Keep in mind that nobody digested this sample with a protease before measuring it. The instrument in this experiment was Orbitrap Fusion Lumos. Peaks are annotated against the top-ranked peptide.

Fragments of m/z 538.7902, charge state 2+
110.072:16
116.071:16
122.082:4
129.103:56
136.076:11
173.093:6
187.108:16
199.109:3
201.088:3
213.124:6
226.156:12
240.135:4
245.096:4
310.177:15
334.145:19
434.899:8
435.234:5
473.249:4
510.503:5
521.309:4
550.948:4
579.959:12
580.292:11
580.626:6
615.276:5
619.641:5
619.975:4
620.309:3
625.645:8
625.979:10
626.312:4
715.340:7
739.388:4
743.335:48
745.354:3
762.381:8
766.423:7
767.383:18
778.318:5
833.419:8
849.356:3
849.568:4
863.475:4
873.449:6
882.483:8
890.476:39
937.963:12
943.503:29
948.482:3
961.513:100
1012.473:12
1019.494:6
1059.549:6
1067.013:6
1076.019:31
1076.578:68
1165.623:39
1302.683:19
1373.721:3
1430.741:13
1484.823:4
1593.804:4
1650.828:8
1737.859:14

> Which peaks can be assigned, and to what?
y1 +P 116.071; y2 +A 187.108; y8 948.482; b6 762.381; b7 +K 890.476; b8 +A 961.513; b2-H2O 240.135; b6-NH3 745.354; b7-NH3 873.449; b8-H2O 943.503; p 1076.578

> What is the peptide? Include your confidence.
KEKDNFKAP
Confidence: 0.99